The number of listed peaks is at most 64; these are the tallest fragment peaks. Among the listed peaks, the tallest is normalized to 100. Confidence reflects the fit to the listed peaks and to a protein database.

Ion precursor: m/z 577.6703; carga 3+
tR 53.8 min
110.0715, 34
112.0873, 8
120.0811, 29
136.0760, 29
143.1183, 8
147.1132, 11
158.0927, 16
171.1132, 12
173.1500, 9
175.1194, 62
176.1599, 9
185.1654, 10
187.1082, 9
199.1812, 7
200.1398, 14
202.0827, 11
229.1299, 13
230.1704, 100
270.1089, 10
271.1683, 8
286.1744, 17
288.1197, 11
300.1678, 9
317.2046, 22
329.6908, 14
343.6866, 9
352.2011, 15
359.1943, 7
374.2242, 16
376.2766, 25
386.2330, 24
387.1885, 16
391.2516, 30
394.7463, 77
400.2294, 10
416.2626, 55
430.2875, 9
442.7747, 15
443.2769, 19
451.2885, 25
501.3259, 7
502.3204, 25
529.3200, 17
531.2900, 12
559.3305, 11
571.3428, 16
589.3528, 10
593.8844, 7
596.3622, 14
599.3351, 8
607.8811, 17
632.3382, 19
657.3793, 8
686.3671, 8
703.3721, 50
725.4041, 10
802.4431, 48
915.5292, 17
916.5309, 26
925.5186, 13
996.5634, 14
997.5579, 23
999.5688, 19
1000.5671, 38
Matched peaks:
175.12  y1 +R
416.26  y4 +VAA
531.29  y5 +D
632.34  y6 +T
703.37  y7 +A
802.44  y8 +V
915.53  y9 +L
502.32  b3 +SGK[TMT6plex]
589.35  b4 +S
352.20  b5++ +N
158.09  y1-NH3
229.13  y2-NH3
300.17  y3-NH3
571.34  b4-H2O
286.17  b4-H2O++
686.37  b5-NH3
343.69  b5-NH3++
400.23  b6-NH3++
270.11  ATD-H2O internal
288.12  ATD internal
387.19  VATD internal
112.09  R-NH3 immonium
230.17  cleaved tag
Interpretation: SGK[TMT6plex]SNILVATDVAAR
Confidence: 0.99
Modified residues: a TMT 6/10/11-plex tag on K3; Molecular formula: C71[13C]4H132N21[15N]O24; Intensity explained: 44%; Cleavages seen: 10 of 14; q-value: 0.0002; Residues the ladder does not order: S1-K3, V12-A14

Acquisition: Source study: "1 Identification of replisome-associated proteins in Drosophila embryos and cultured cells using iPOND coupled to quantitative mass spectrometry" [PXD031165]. Derived from Drosophila melanogaster. Sample details: extract: iPOND streptavidin pull-down of EdU-labelled nascent chromatin; multiplexed conditions: EdU pulse and thymidine chase replicates. Protease used: trypsin. The spectra were recorded with HCD fragmentation.